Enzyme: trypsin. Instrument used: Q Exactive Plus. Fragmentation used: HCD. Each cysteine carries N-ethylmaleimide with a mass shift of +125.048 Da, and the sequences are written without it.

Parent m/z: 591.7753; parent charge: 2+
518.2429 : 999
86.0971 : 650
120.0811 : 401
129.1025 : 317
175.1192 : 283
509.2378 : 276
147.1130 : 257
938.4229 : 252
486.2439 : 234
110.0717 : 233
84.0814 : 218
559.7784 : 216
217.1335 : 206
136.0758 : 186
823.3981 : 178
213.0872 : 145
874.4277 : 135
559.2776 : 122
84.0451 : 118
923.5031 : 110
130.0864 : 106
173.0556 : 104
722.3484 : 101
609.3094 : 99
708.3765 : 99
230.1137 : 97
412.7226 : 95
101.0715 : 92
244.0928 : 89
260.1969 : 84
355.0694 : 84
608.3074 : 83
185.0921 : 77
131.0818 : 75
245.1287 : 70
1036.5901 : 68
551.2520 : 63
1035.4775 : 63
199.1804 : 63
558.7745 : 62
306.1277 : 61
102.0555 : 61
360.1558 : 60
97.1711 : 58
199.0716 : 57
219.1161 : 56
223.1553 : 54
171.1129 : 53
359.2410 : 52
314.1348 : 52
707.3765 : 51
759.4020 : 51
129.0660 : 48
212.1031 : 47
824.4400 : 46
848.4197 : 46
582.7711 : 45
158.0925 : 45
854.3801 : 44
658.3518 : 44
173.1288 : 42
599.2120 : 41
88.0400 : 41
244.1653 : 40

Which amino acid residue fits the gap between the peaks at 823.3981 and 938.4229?
Observed 115.0248, residue mass 115.0269, matched to aspartate (D).

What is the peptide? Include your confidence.
* FPDTSM[+15.9949]EAIR, almost certain

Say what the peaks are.
mz,ion
175.1192,y1+
359.2410,y3+
722.3484,y6+
823.3981,y7+
938.4229,y8+
1035.4775,y9+
518.2429,y9++
245.1287,b2+
360.1558,b3+
158.0925,y1-NH3+
658.3518,y6-CH4SO+
759.4020,y7-CH4SO+
874.4277,y8-CH4SO+
486.2439,y9-CH4SO++
509.2378,y9-H2O++
217.1335,a2+
559.7784,precursor-CH4SO++
582.7711,precursor-H2O++
185.0921,internal PD-CO
213.0872,internal PD
314.1348,internal PDT
84.0451,Imm-E-H2O
86.0971,Imm-L/I
88.0400,Imm-D
102.0555,Imm-E
120.0811,Imm-F